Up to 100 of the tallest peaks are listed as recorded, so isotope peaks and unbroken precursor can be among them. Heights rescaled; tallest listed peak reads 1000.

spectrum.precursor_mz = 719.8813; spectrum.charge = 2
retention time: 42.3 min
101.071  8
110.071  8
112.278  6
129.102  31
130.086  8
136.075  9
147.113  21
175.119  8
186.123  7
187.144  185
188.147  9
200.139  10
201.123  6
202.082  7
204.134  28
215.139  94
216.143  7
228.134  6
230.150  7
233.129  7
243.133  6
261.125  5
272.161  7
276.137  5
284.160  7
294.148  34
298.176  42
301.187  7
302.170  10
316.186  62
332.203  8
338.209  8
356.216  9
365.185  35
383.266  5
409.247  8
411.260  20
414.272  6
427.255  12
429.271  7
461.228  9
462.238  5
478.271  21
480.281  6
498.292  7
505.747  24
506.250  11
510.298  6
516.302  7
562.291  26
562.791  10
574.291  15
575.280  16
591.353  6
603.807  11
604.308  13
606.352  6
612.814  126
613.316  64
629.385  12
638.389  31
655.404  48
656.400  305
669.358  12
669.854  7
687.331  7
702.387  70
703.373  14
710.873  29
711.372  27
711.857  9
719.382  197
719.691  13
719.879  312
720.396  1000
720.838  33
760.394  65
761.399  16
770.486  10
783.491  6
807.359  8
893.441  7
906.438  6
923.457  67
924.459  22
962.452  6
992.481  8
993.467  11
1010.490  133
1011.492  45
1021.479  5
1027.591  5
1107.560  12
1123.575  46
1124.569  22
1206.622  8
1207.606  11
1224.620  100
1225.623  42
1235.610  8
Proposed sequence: TITLSYGKNEQGK
Certainty: 0.99
Modified residues: none
Calculated mass: 1437.7464 Da
Precursor mass error: +1.2 ppm
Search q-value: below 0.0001
Precursor neutral mass: 1437.748 Da
Stretches of unproven order: N9-E10
Identified fragments: 719.879 (prec(2+)), 187.144 (a(2)), 1010.490 (y(9)), 612.814 (y(11)(2+)), 1224.620 (y(11)), 215.139 (b(2)), 923.457 (y(8)), 760.394 (y(7)), 613.316 (y(11)(2+) iso1), 316.186 (b(3)), 1123.575 (y(10)), 1011.492 (y(9) iso1), 1225.623 (y(11) iso1), 298.176 (b(3)-18), 129.102 (y(1)-18), 710.873 (prec-18(2+)), 204.134 (y(2)), 711.372 (prec-18(2+) iso1), 562.291 (y(10)(2+)), 505.747 (y(9)(2+)), 924.459 (y(8) iso1), 1124.569 (y(10) iso1), 147.113 (y(1)), 411.260 (b(4)-18), 575.280 (y(5)), 761.399 (y(7) iso1), 703.373 (y(6)), 604.308 (y(11)-18(2+) iso1), 1107.560 (b(10)), 669.358 (y(12)(2+)), 993.467 (y(9)-17), 506.250 (y(9)(2+) iso1), 603.807 (y(11)-18(2+)), 1207.606 (y(11)-17), 302.170 (internal TLS), 562.791 (y(10)(2+) iso1), 136.075 (Y immonium), 188.147 (a(2) iso1), 992.481 (y(9)-18), 130.086 (y(1)-17), 101.071 (Q immonium), 284.160 (internal TLS-18), 429.271 (b(4)), 216.143 (b(2) iso1), 516.302 (b(5)), 498.292 (b(5)-18), 669.854 (y(12)(2+) iso1), 186.123 (y(2)-18), 201.123 (internal LS), 906.438 (y(8)-17)

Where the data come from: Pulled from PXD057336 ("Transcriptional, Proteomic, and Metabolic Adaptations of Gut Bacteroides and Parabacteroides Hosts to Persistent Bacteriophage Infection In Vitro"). The proteins were cleaved with trypsin. Setup: Orbitrap Exploris 480, HCD.